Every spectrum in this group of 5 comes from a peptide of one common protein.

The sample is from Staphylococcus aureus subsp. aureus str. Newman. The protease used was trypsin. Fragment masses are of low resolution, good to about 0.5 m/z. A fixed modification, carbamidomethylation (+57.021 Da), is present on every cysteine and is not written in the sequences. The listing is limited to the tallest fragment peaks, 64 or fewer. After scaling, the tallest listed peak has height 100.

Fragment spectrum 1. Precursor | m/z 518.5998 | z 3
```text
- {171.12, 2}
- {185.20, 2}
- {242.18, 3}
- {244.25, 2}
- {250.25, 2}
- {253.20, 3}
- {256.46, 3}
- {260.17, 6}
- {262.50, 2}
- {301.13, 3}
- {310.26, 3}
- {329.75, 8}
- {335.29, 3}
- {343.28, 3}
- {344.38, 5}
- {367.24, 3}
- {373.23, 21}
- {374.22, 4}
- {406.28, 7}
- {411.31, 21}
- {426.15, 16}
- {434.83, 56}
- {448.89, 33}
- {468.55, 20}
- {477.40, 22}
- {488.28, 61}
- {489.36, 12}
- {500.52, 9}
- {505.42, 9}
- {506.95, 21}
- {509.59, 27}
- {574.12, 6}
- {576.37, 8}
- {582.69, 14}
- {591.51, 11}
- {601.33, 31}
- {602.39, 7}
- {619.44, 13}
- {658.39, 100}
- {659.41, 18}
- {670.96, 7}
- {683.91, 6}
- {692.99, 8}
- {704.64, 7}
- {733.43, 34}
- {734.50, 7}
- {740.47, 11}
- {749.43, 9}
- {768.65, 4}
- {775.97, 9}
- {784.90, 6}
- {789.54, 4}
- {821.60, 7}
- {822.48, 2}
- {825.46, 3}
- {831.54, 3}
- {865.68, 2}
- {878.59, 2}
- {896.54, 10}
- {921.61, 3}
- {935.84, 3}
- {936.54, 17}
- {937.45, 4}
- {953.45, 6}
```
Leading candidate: KLTFENYGLDPEK (99%)
Matched peaks: y(6) = 658.39, y(4) = 488.28, b(6) = 733.43, b(7)++ = 448.89, y(5) = 601.33, b(8)++ = 477.40, y(7)++ = 411.31, y(3) = 373.23, y(8)++ or b(8)-H2O++ = 468.55, y(6) isotope = 659.41, b(5) = 619.44, y(4) isotope = 489.36, b(10)++ = 591.51, b(7) = 896.54, y(6)++ = 329.75, b(6) isotope = 734.50, b(8) = 953.45, y(3) isotope = 374.22, b(6)++ = 367.24, b(3) = 343.28, b(5)++ = 310.26, b(2) = 242.18

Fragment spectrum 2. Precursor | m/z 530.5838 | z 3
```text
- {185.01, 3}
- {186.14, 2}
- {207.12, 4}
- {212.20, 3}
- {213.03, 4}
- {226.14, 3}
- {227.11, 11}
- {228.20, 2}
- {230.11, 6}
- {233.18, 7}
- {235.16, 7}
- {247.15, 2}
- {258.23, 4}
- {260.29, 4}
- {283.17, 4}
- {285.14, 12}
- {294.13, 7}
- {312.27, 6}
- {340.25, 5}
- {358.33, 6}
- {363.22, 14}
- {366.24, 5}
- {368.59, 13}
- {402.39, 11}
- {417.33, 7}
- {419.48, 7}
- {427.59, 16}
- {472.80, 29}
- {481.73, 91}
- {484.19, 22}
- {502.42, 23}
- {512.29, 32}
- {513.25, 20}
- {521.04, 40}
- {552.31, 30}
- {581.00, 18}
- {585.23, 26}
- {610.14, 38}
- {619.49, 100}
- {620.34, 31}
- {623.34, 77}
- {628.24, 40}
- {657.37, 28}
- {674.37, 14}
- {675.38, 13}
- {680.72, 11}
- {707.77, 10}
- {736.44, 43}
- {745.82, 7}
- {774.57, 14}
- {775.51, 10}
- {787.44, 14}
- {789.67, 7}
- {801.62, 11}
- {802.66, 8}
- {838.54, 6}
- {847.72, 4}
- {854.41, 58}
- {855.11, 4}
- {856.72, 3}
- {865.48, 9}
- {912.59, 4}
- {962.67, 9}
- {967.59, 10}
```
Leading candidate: YAETYPELAEEFK (99%)
Matched peaks: y(8)++ = 481.73, y(5) = 623.34, b(7) = 854.41, y(6) = 736.44, b(5) = 628.24, y(4) = 552.31, y(8)-H2O++ = 472.80, b(8)++ = 484.19, b(7)++ = 427.59, b(6)++ = 363.22, y(6)++ = 368.59, b(8) = 967.59, y(7) = 865.48, y(2) = 294.13, b(2) = 235.16, y(5)++ = 312.27, a(2) = 207.12, y(3)++ = 212.20

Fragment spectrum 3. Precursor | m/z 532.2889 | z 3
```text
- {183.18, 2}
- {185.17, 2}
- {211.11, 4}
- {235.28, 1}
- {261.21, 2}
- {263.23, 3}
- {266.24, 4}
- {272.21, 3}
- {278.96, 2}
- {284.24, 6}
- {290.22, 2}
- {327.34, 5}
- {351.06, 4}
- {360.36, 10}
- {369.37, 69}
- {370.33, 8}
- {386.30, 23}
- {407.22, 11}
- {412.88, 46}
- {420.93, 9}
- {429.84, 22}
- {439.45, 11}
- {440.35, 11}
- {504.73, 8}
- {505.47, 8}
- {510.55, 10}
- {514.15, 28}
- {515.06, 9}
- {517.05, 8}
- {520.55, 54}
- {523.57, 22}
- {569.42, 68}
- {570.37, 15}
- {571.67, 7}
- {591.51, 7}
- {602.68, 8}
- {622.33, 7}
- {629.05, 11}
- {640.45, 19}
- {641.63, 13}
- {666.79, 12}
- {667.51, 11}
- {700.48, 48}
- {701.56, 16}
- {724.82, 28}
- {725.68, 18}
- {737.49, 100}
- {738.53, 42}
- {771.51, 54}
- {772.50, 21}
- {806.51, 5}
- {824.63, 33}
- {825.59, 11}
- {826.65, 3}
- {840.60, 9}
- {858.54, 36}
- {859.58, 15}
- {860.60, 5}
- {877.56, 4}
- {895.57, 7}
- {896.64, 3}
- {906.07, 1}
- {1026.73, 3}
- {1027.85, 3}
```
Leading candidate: RVAIEMASPLGWHK (99%)
Matched peaks: y(6) = 737.49, y(6)++ = 369.37, b(5) = 569.42, b(7) = 771.51, b(6) = 700.48, y(7)++ = 412.88, y(6) isotope = 738.53, b(8) = 858.54, y(7) = 824.63, b(13)++ = 724.82, y(9)++ = 514.15, b(7)++ = 386.30, b(8)++ = 429.84, b(7) isotope = 772.50, y(5) = 640.45, b(6) isotope = 701.56, b(5) isotope = 570.37, b(8) isotope = 859.58, y(7) isotope = 825.59, b(4) = 440.35, y(8)-H2O++ = 439.45, b(8)-H2O++ = 420.93, y(8) = 895.57, y(5)-H2O = 622.33, y(2) = 284.24, y(7)-H2O = 806.51, b(3) = 327.34, y(2)-H2O = 266.24, y(8)-H2O = 877.56, y(9) = 1026.73, y(8) isotope = 896.64, y(9) isotope = 1027.85

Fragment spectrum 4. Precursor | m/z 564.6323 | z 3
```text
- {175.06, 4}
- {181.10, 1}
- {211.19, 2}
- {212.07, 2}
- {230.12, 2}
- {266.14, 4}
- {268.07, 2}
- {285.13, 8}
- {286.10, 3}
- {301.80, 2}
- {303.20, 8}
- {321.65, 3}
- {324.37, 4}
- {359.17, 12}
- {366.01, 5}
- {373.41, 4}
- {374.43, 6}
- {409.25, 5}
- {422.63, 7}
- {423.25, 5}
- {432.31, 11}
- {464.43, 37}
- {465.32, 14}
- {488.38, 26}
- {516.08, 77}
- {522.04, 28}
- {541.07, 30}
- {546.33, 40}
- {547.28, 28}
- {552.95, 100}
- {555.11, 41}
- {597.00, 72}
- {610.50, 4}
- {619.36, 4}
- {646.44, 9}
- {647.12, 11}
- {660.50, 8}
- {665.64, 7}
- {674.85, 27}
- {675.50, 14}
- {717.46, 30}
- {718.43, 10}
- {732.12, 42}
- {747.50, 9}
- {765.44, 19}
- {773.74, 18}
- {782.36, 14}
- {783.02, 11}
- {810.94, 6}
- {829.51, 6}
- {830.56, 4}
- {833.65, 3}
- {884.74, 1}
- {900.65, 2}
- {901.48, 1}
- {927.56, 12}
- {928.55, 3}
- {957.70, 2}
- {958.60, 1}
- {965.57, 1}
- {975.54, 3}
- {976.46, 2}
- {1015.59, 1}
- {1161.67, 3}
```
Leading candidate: AGTNGVHGAPLGEVERK (99%)
Matched peaks: y(11)++ = 597.00, y(14)++ = 732.12, y(8)++ = 464.43, y(6) = 717.46, y(16)+++ = 541.07, y(15)+++ = 522.04, y(13)++ = 674.85, b(11)++ or y(14)+++ = 488.38, b(9) = 765.44, b(16)++ or y(15)-H2O++ = 773.74, y(15)++ = 782.36, y(8) = 927.56, y(6)++ = 359.17, y(3) = 432.31, y(6) isotope = 718.43, b(9)-H2O = 747.50, y(12)++ = 646.44, y(2) = 303.20, y(5) = 660.50, y(16)++ = 810.94, b(9)-H2O++ = 374.43, b(7)-H2O = 619.36, y(4)++ = 266.14, y(8) isotope = 928.55, b(11) = 975.54, b(13) = 1161.67, b(3)-H2O = 212.07, b(3) = 230.12

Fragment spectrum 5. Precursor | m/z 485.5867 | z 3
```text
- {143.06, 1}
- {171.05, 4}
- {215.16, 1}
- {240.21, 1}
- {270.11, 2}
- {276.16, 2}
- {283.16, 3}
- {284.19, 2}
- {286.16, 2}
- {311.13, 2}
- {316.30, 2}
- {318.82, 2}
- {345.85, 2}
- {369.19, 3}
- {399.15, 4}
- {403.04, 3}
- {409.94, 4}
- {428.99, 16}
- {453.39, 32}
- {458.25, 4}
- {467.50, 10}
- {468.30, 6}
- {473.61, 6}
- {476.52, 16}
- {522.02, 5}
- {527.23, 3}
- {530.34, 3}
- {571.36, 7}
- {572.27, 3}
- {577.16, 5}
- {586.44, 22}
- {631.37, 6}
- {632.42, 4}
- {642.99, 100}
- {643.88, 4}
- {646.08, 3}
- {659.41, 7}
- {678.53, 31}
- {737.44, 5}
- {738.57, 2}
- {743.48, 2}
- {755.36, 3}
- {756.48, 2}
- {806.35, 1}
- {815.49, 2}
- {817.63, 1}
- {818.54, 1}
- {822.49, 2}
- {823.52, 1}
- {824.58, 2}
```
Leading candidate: VAIEM(ox)ASPLGWHK (99%)
Matched peaks: y(11)++ = 642.99, y(3)-NH3 = 453.39, y(12)++ = 678.53, y(10)++ or b(11)++ = 586.44, y(11)+++ = 428.99, b(6) = 631.37, y(6) = 737.44, y(9)++ = 522.02, b(2) = 171.05, y(6)++ = 369.19, y(4) = 527.23, y(6) isotope = 738.57

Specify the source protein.
Transketolase (tkt, P66962).

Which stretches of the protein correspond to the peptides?
AGTNGVHGAPLGEVERK (255-271), KLTFENYGLDPEK (271-283), YAETYPELAEEFK (317-329), RVAIEMASPLGWHK (608-621), VAIEMASPLGWHK (609-621).

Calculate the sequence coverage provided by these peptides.
Of the 662 residues in the protein, the peptides cover 56, or 8%.